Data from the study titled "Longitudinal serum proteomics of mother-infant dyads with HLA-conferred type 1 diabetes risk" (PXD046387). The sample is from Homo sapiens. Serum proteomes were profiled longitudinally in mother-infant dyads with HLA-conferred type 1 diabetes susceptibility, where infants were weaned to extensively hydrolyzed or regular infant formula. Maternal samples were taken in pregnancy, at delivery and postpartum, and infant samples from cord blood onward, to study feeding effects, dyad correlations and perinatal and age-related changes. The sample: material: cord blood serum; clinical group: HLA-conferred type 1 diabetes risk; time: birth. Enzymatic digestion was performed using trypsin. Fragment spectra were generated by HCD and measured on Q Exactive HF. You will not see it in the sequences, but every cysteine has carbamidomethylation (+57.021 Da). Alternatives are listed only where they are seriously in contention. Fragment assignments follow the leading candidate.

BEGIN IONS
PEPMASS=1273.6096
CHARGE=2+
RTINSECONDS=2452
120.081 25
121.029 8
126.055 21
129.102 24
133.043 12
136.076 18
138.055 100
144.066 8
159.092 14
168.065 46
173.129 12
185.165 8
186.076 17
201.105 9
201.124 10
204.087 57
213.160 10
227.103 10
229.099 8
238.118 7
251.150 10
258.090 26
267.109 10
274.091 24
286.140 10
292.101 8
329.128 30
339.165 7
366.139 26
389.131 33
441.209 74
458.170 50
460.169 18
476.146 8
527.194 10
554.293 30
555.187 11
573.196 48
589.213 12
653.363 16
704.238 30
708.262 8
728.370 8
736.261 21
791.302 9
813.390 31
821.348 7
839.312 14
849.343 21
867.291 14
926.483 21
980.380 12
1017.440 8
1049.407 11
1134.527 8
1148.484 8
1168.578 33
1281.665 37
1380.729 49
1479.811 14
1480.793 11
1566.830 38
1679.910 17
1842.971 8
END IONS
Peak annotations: -
ID: unknown
Precursor neutral mass: 2545.205 Da